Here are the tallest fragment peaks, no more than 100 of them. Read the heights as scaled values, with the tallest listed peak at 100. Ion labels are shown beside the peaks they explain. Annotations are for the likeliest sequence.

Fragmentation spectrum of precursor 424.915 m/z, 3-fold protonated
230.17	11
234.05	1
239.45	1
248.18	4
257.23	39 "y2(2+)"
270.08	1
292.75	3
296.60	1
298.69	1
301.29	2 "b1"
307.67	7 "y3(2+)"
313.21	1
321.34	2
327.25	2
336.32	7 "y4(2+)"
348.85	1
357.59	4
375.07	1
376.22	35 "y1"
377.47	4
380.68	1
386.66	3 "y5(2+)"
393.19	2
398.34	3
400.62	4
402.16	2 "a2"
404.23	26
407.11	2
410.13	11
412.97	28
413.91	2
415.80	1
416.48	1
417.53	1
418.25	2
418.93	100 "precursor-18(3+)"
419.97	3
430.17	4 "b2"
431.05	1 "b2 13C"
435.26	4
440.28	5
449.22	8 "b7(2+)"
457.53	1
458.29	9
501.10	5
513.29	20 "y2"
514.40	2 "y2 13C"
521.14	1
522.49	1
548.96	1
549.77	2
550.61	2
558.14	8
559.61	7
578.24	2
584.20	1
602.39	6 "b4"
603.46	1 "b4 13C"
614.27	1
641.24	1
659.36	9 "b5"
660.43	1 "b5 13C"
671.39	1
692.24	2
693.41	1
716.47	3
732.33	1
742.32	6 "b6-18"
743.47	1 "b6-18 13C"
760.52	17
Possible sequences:
1. [+229.1629]-AEATGTHK[+229.1629], probability 0.99
Modifications: a TMT 6/10/11-plex tag on the N-terminus and a TMT 6/10/11-plex tag on K8
Formula: C49[13C]8H95N13[15N]2O17
Intensity explained: 55%
Backbone bonds with an ion: 7 of 7
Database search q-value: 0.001
Neutral mass: 1271.723 Da

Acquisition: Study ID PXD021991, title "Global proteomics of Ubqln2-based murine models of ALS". Species listed for the study: Homo sapiens and Mus musculus. Recorded for this sample: material: hippocampus; tmt channels: Ubqln2 knockout and wild type littermates mixed; method: TMT10-plex SPS-MS3, Orbitrap Fusion; fraction: 1. The peptides come from proteins digested with trypsin. Fragmentation method: CID. Fragment m/z values are accurate only to about 0.5.